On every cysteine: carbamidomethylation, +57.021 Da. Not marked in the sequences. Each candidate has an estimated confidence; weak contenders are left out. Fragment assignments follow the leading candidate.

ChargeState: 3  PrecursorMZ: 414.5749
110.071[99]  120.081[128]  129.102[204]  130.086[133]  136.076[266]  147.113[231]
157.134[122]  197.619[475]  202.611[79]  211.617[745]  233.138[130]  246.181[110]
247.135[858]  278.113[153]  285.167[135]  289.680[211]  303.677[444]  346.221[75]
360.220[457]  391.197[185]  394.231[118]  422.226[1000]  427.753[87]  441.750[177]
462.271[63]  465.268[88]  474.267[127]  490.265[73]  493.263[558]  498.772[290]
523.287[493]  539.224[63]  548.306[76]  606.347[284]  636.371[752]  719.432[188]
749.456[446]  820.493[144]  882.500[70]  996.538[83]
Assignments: b3 (422.226) | b4 2+ (247.135) | y5 (636.371) | b3 2+ (211.617) | b4 (493.263) | y4 (523.287) | y3 (360.220) | y6 (749.456) | b5 2+ (303.677) | b8 2+ (498.772) | b5 (606.347) | imm Y (136.076) | y1 (147.113) | y1-H2O (129.102) | b6 (719.432) | int LYN (391.197) | b7 2+ (441.750) | int YN (278.113) | y7 (820.493) | b2 (285.167) | y1-NH3 (130.086) | a3 (394.231) | y2 (246.181) | imm H (110.071) | a4 (465.268) | b8 (996.538) | b3-H2O 2+ (202.611) | b9 2+ (548.306) | int LYNV (490.265) | b7 (882.500)
Peptide candidates:
1. RQHALLYNVK - 99%
Modifications: none | Intensity explained: 86% | Cleavages seen: 8 of 9 | Precursor neutral mass: 1240.703 Da | Residues the ladder does not order: R1-Q2

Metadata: The sample: run type: standard. Fragmentation used: HCD. Sample: chemically synthesised peptides.